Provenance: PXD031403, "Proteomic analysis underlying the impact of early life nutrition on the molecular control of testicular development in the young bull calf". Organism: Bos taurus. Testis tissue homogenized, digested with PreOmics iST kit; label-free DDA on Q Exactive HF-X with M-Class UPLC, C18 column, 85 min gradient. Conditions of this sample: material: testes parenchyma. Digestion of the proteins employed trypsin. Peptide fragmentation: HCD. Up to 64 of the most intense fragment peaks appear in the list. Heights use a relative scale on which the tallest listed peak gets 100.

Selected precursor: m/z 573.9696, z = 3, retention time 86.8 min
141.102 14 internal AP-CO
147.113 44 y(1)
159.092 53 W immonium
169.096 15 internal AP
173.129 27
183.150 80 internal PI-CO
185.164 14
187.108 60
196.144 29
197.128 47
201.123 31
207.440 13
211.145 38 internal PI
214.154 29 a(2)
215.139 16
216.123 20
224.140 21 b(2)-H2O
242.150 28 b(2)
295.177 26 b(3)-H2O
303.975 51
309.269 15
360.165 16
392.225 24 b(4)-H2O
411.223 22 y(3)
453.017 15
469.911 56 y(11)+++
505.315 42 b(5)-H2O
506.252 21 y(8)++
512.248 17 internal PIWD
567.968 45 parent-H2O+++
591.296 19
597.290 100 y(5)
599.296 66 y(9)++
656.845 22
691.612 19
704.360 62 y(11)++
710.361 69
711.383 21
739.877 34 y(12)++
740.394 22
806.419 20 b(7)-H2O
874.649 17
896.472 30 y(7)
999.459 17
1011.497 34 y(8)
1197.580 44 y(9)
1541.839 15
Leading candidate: QLAPIWDK(cm)LGETYK, likely, 75%
Measured neutral mass: 1718.887 Da